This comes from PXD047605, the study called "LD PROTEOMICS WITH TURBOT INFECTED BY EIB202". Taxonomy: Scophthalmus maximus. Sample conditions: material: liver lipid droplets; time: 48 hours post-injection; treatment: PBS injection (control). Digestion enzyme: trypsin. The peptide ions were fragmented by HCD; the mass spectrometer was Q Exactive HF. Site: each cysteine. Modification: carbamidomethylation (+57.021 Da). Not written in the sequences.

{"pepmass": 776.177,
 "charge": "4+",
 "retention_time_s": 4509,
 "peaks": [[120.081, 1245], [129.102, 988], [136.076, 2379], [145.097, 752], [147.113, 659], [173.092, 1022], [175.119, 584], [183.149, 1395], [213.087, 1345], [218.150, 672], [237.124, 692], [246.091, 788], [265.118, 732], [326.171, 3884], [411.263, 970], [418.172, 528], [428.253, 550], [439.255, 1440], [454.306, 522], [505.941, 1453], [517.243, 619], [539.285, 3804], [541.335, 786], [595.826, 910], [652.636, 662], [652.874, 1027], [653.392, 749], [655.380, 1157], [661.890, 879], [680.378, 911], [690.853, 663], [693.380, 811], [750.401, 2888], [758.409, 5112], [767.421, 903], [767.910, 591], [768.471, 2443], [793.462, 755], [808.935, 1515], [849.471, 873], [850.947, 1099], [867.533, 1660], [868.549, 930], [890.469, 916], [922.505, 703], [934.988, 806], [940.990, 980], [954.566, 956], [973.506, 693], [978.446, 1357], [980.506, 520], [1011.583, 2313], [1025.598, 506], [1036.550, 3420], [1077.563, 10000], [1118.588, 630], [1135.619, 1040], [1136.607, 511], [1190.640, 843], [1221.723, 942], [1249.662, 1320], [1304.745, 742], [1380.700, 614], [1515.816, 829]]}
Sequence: KADIINIVSGPITYTPDLLPMVGPHQGVR
Est. probability: 99%
Mods: none
Chemical formula: C140H229N37O40S
Calculated monoisotopic mass: 3100.6743 Da
Backbone bonds with an ion: 18 of 28
Organism: Scophthalmus maximus
Stretches of unproven order: K1-I4, P11-I12, P16-L18, P24-V28
Matched peaks: 1077.563 (y10), 758.409 (y14++), 326.171 (internal PDL), 539.285 (y10++), 750.401 (y7), 768.471 (b7), 136.076 (imm Y), 1011.583 (b10), 867.533 (b8), 808.935 (y15++), 505.941 (y14+++), 439.255 (internal PDLL), 213.087 (internal PD), 655.380 (b6), 940.990 (y17++), 954.566 (b9), 1221.723 (b12), 890.469 (y16++), 595.826 (y11++), 661.890 (b13++), 849.471 (y8), 1190.640 (y11), 1515.816 (y14), 693.380 (y6), 541.335 (b5), 1304.745 (b13-H2O), 265.118 (internal TY), 237.124 (internal TY-CO), 175.119 (y1), 428.253 (b4), 454.306 (internal IINI), 980.506 (y9)